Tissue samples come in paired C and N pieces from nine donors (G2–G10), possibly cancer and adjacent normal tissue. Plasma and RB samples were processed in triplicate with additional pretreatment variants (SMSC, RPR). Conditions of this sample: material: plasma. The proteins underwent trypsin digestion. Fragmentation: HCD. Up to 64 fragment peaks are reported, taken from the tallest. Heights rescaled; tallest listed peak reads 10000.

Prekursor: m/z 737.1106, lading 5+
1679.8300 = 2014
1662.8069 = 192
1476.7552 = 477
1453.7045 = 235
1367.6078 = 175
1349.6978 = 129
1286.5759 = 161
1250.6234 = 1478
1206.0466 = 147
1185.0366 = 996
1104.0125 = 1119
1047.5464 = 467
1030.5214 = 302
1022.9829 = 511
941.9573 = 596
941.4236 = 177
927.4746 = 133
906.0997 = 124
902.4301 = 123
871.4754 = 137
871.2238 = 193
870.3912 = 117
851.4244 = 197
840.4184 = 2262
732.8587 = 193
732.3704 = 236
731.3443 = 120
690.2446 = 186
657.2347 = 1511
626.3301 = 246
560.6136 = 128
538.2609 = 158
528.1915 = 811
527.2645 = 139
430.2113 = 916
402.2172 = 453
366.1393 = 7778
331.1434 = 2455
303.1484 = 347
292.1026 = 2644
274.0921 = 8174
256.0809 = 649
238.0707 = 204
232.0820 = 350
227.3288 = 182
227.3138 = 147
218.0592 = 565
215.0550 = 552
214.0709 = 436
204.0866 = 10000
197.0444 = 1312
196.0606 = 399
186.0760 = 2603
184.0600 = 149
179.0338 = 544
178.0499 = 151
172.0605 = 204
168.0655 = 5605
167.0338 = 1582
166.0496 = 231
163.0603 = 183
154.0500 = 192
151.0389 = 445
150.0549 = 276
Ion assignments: 538.26 -> y4, 851.42 -> y7 +LAE, 1047.55 -> y9 +PV, 218.06 -> b2 +C(cam)G, 331.14 -> b3 +L, 430.21 -> b4 +V, 527.26 -> b5 +P, 626.33 -> b6 +V, 1030.52 -> y9-NH3, 303.15 -> a3, 402.22 -> a4, 168.07 -> ox HexNAc-2H2O, 186.08 -> ox HexNAc-H2O, 204.09 -> ox HexNAc, 274.09 -> ox NeuAc-H2O, 292.10 -> ox NeuAc, 366.14 -> ox HexHexNAc, 528.19 -> ox Hex2HexNAc, 560.61 -> Y1+++, 657.23 -> ox HexHexNAcNeuAc, 840.42 -> Y1++, 941.96 -> Y2++, 1022.98 -> Y3++, 1104.01 -> Y4++, 1185.04 -> Y5++, 1476.76 -> Y0, 1679.83 -> Y1
Possible identities:
#1 C(cam)GLVPVLAENYN(HexNAc4Hex5NeuAc2)K [0.90]
Modifications: carbamidomethylation on C1 and an N-glycan of composition HexNAc4Hex5NeuAc2 on N12
Molecular formula: C149H241N23O81S
Theoretical neutral mass: 3680.5167 Da
Error: -0.0 ppm
Explained intensity: 81%
Backbone bonds with an ion: 6 of 12
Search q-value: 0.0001
Measured neutral mass: 3680.517 Da
Order taken from the database: C1-G2, L7-E9, N10-K13